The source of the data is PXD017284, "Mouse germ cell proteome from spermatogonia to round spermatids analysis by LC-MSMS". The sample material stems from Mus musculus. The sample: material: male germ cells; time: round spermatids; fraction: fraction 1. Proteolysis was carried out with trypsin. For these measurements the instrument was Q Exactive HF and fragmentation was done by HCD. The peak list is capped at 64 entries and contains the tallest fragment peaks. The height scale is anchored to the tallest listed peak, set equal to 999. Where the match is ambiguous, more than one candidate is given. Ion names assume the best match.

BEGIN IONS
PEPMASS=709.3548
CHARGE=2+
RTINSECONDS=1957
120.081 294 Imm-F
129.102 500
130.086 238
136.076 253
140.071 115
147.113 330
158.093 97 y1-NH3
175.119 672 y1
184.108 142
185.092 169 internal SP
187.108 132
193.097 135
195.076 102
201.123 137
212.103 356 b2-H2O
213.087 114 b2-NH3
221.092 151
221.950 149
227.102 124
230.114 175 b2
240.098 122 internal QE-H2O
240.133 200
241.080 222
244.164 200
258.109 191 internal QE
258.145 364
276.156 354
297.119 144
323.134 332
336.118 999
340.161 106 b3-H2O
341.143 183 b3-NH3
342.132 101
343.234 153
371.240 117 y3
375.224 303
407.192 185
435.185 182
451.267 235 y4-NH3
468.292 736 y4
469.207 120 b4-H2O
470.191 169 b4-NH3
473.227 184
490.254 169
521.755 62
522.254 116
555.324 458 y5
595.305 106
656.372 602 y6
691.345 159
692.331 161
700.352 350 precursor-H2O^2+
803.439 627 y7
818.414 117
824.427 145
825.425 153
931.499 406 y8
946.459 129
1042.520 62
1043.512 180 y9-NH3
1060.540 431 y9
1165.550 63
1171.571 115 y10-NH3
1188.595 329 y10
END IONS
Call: QTQEQFTSPPVR (99%)
PTMs: none | Monoisotopic mass: 1416.6997 Da | Matched intensity: 48% | Bond coverage: 9 of 11 | Measured neutral mass: 1416.695 Da | Stretches of unproven order: Q1-T2, P10-V11